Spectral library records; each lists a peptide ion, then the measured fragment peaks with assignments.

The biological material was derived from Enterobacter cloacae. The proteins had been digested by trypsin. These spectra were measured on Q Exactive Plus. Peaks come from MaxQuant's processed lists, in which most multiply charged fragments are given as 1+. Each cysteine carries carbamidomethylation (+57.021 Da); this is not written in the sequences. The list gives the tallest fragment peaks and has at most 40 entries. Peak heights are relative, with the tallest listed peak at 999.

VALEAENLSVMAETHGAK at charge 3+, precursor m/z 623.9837
129.103 222 y1-H2O
136.076 285
143.118 398 a2
157.134 130 internal-AL-CO
169.134 370
171.113 414 b2
175.119 185
185.129 120 internal-AL
187.144 180
215.139 209 internal-LE-CO
217.137 550
228.134 133 internal-NL
234.145 171
243.134 191 internal-LE
245.132 274
249.160 121
277.155 217
314.170 149 internal-ALE
315.132 165 internal-AEN
347.230 271
412.233 180 y4
513.279 210 y5
548.268 174
561.342 124
642.325 183 y6
663.293 232
690.318 151
713.362 550 y7
776.377 261
823.459 120
839.457 140
844.399 944 y8
891.405 326
943.468 434 y9
1004.496 591
1030.500 999 y10
1143.583 181 y11
1218.680 135
1257.627 173 y12
1457.708 164 y14
Probability: 0.99

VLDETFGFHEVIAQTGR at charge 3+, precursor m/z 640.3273
136.076 94
143.118 71
175.119 115 y1
185.165 526 a2
199.181 134
213.160 154 b2
227.176 80
241.094 68
245.077 77 internal-DE
317.067 185
328.187 67 b3
333.188 60 y3
346.125 70 internal-DET
373.220 83
461.249 69 y4
532.284 250 y5
645.373 219 y6
676.344 128
714.378 65
744.439 280 y7
834.422 93
873.481 379 y8
905.451 86
921.489 169
963.379 76
1010.541 628 y9
1052.520 223
1157.603 59 y10
1157.612 87
1175.539 65 b10
1214.632 380 y11
1280.663 156
1361.701 333 y12
1444.735 60 y13-H2O
1462.746 298 y13
1573.781 140 y14-H2O
1591.792 235 y14
1688.800 179 y15-H2O
1706.819 999 y15
1819.903 307 y16
Probability: 0.99

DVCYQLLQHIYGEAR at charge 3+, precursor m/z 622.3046
129.103 304
130.086 119
133.044 319 C(cam) immonium
136.076 424 Y immonium
147.112 155
173.092 130 internal-EA-CO
175.120 334 y1
185.165 153
187.109 999 a2
197.129 192
199.109 693
201.087 151 internal-EA
201.124 135
215.103 138 b2
215.140 124
246.157 217 y2
292.130 156 internal-YQ
296.107 330
297.193 132
432.222 148 y4
452.161 216 internal-CYQ
483.262 169
527.333 165
595.285 551 y5
708.369 341 y6
817.395 166 y13-NH3(2+)
845.430 574 y7
855.915 171
880.478 195
956.474 135 y8-NH3
973.489 445 y8
1072.530 188
1086.577 340 y9
1165.604 237
1199.655 397 y10
1244.715 529
1310.697 480 y11-NH3
1490.788 341 y12
1650.821 368 y13
1781.864 117
Probability: 0.99

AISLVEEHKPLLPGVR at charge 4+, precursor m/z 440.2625
129.103 47
131.082 120
157.134 423 a2
159.077 266
173.129 423
175.119 120 y1
185.129 78 b2
185.165 26
201.124 266
202.120 34
214.635 124 y4(2+)
229.119 33
256.094 59
266.162 67
267.110 26
274.104 664
305.162 35
322.188 66
331.210 60 y3
359.193 91
411.233 46 y4-NH3
428.263 395 y4
435.272 75
492.294 999
541.349 44 y5
605.379 486
623.318 69
720.405 492
751.485 522 y7
777.425 363
847.471 52
860.469 27
879.584 49 y8
918.546 39
946.544 71
1016.642 37 y9
1118.660 40
1256.713 32 y11-H2O
1274.734 67 y11
1373.798 235 y12
Probability: 0.99

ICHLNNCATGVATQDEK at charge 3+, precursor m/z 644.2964
136.075 54
147.113 98 y1
175.119 168
214.083 267
218.151 197
228.135 56 internal-GVA
237.124 117
243.109 55
258.146 64 y2-H2O
276.156 80 y2
285.157 148
313.152 999
331.234 196
356.195 86
370.172 193
382.210 82
391.185 58 y3
411.189 134 b3
426.236 596
430.307 58
455.263 162
462.231 52
465.248 100
483.260 263
497.276 94
519.249 51 y4
536.280 131
589.269 105
620.294 207 y5
626.367 178
634.286 51
635.286 57
691.330 331 y6
734.347 53 b6-H2O
769.383 98
790.400 71 y7
847.421 253 y8
892.416 65
948.466 236 y9
1021.484 56
Probability: 0.99

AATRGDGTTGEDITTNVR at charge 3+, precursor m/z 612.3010
129.103 216
130.086 86
136.076 108
143.081 103 b2
147.112 89
157.134 360
159.076 91
175.120 164 y1
185.129 206
187.071 90
189.088 121
277.119 363
284.160 119
355.070 350
357.068 325
435.239 115
489.280 242 y4
560.267 124
572.284 115 b6
591.331 178
687.369 97
703.412 244 y6
730.346 191 b8
764.314 117
798.404 103
804.395 281
807.401 94
815.434 119
818.432 375 y7
831.399 136 b9
864.424 331
888.418 114 b10
905.415 140
966.368 83
967.379 129
1004.509 86 y9
1037.401 426
1132.488 351 b12
1179.647 999
1221.648 538
Probability: 0.99